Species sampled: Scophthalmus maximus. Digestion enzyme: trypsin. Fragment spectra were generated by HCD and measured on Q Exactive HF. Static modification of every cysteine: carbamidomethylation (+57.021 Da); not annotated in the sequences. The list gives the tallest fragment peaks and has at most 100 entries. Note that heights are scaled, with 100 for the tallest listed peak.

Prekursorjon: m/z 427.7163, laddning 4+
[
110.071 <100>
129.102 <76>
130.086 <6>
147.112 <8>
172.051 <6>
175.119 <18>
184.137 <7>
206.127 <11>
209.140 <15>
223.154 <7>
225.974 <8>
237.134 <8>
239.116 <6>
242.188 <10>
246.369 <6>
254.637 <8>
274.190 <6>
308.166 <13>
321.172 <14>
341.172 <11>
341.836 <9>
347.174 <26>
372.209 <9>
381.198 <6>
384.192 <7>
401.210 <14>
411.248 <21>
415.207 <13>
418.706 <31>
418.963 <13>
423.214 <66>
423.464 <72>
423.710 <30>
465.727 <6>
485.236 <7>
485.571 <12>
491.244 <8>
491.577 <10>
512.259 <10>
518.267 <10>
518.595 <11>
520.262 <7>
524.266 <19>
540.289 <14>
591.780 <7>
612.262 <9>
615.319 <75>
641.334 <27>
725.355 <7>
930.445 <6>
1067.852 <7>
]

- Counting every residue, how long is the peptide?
  The peptide has 14 residues.

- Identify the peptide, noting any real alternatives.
  1) HVDRPSHTHTEHVR - 99%

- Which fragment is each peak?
  immonium H at 110.071, y1 at 175.119, y3²⁺ at 206.127, a2 at 209.140, b2 at 237.134, internal-HT at 239.116, b4²⁺ at 254.637, y2 at 274.190, y5²⁺ at 321.172, y3 at 411.248, b7²⁺ at 415.207, parent-H2O⁴⁺ at 423.214, parent-NH3⁴⁺ at 423.464, b8²⁺ at 465.727, y12³⁺ at 491.244, y12³⁺ isotope at 491.577, y13³⁺ at 524.266, y4 at 540.289, y5 at 641.334, b8 at 930.445

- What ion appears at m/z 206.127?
  At m/z 206.127 the ion is y3²⁺, which denotes the last 3 residues (HVR), charge 2+.